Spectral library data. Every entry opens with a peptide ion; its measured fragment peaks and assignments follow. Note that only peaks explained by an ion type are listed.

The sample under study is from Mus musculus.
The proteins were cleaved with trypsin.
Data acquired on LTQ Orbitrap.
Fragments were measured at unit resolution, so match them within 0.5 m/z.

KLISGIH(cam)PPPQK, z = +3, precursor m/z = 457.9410
242.22 = 2 b2
355.31 = 2 b3
403.80 = 25 b7++
443.23 = 9 b8-H2O++
509.52 = 19 y9++
565.71 = 34 y10++
566.33 = 86 y5
567.35 = 13 y5 13C
612.38 = 4 b6
622.66 = 100 y11++
Estimated probability: 90%